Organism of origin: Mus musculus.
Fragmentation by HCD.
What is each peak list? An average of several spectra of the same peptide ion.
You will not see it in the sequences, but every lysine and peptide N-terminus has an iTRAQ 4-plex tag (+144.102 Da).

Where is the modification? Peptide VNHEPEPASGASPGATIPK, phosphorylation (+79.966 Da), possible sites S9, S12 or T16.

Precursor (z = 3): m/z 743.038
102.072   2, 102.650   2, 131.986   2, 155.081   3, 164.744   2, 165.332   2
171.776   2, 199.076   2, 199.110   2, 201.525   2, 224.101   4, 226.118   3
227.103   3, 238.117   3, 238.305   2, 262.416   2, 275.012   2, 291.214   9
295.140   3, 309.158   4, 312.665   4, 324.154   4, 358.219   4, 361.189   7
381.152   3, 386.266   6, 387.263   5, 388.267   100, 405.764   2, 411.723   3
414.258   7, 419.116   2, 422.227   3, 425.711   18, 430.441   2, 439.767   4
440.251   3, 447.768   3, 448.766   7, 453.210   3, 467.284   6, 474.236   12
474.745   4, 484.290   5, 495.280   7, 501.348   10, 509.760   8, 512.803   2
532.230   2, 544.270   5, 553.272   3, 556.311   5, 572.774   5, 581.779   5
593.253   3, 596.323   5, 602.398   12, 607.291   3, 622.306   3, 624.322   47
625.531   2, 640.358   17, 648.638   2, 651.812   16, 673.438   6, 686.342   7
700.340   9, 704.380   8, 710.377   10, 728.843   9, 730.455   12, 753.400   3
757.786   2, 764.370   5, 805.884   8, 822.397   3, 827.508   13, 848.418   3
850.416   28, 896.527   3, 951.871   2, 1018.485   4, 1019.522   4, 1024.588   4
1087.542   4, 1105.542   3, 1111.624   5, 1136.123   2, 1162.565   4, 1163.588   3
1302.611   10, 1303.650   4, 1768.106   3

It sits on S12: VNHEPEPASGAS[Phospho]PGATIPK. The signal assigned to b10 2+ at 581.779, b9 at 1105.542 and b10 at 1162.565 is compatible with S12 and not with S9. Ion evidence (y4 at 602.398, y6 at 730.455 and y7 at 827.508) fits S12, not T16.

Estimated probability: 0.99
Annotated peaks: {"155.081": "internal PG", "199.110": "internal EP-CO", "226.118": "internal PGA", "227.103": "internal EP", "291.214": "y1", "312.665": "b4 2+", "324.154": "internal PEP", "358.219": "b2", "361.189": "b5 2+", "381.152": "internal NHE", "388.267": "y2", "414.258": "y7 2+", "425.711": "b6 2+", "440.251": "internal PGATI", "448.766": "y8-H3PO4 2+", "467.284": "a3", "474.236": "b7 2+", "474.745": "b7 2+ M+1", "484.290": "y9-H3PO4 2+", "495.280": "b3", "501.348": "y3", "509.760": "b8 2+", "512.803": "y10-H3PO4 2+", "544.270": "b9-H2O 2+", "553.272": "b9 2+", "556.311": "y11-H3PO4 2+", "572.774": "b10-H2O 2+", "581.779": "b10 2+", "596.323": "a4", "602.398": "y4", "607.291": "b4-NH3", "624.322": "b4", "640.358": "y13-H3PO4 2+", "651.812": "b12-H3PO4 2+", "673.438": "y5", "700.340": "b13-H3PO4 2+", "710.377": "precursor-H3PO4 3+", "728.843": "b14-H3PO4 2+", "730.455": "y6", "753.400": "y15-H3PO4 2+", "764.370": "b15-H3PO4 2+", "827.508": "y7", "850.416": "b6", "896.527": "y8-H3PO4", "1024.588": "y10-H3PO4", "1087.542": "b9-H2O", "1105.542": "b9", "1111.624": "y11-H3PO4", "1162.565": "b10", "1302.611": "b12-H3PO4"}